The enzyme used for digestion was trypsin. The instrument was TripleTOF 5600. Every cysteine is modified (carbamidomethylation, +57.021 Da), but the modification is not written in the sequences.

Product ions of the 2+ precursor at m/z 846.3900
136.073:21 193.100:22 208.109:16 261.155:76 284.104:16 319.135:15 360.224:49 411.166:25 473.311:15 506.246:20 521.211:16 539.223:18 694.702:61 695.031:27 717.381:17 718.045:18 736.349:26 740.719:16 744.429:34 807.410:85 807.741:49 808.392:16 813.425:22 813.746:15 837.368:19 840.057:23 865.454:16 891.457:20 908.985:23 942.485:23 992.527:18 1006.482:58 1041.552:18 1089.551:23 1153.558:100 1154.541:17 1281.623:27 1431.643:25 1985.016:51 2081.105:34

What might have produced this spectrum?
1. GYW[Trp->Kynurenin]QFDM[Oxidation]GDVLVGGK - high, 90%

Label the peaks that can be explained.
immonium Y = 136.073, a2 = 193.100, y3 = 261.155, y4 = 360.224, b3 = 411.166, y5 = 473.311, b4-H2O = 521.211, b4 = 539.223, y13++ = 736.349, y8 = 744.429, y9 = 891.457, y10-CH4SO = 942.485, y10 = 1006.482, y11 = 1153.558, y12 = 1281.623, b12 = 1431.643